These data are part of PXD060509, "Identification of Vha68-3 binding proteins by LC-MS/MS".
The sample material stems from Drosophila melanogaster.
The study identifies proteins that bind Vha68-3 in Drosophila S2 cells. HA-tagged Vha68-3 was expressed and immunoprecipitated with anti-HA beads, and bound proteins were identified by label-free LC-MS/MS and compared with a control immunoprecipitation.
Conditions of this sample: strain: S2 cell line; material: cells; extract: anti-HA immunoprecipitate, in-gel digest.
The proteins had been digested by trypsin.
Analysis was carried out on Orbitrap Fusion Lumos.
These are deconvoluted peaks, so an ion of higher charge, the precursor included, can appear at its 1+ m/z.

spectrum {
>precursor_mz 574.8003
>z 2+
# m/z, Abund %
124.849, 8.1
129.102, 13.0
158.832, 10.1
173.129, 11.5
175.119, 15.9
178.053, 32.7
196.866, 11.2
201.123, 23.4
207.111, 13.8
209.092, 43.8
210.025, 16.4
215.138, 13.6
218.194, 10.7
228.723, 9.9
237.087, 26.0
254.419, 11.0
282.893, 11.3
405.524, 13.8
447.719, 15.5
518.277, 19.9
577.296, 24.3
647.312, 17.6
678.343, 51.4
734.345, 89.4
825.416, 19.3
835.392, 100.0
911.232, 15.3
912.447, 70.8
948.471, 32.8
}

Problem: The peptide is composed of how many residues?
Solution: 12 residues in total.

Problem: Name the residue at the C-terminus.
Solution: Arginine, written R.

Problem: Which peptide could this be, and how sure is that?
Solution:
#1 LSLTSESAGGAR (99%)

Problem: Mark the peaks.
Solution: 175.119 y1, 647.312 y7, 734.345 y8, 835.392 y9, 948.471 y10, 201.123 b2, 173.129 a2, 215.138 int. LT

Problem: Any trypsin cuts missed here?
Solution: The peptide contains none.

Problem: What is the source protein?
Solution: BcDNA.LD28120 (out, Q9V3F9), residues 323 to 334.

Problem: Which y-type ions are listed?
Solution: y1, y7, y8, y9 and y10.

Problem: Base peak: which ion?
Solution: The annotation at m/z 835.392 is y9, which stands for the last 9 residues (TSESAGGAR), charge 1+.